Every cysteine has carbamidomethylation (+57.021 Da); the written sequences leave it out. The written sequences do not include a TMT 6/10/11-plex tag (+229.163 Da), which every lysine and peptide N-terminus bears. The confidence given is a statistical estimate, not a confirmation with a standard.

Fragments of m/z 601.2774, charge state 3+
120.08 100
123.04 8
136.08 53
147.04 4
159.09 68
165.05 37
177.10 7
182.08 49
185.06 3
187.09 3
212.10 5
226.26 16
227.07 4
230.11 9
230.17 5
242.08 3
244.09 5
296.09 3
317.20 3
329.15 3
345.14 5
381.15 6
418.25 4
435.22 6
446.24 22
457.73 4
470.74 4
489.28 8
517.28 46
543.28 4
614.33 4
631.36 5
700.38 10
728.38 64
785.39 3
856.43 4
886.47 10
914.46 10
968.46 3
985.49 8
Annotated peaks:
182.08,y(1)
329.15,y(2)
317.20,b(1)
446.24,b(2)
517.28,b(3)
614.33,b(4)
728.38,b(5)
914.46,b(6)
985.49,b(7)
968.46,b(7)-NH3
418.25,a(2)
489.28,a(3)
700.38,a(5)
212.10,int. PN
230.11,int. TQ
244.09,int. QD
345.14,int. TQD
120.08,immonium F
136.08,immonium Y
159.09,immonium W
230.17,intact tag
Best match: SEAPNWATQDSGFY 0.99
Chemical formula: C78[13C]4H113N18[15N]O27
Error: -3.0 ppm
Bond coverage: 9 of 13
Neutral mass: 1800.810 Da

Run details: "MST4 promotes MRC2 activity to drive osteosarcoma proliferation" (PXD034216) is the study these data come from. In terms of species, the sample is from Homo sapiens. Sample details: strain: SaOS-2; material: osteosarcoma cells; tmt mix: MST4 overexpression and empty vector control, three replicates each. Protease: trypsin. Fragment spectra were generated by HCD and measured on Orbitrap Fusion.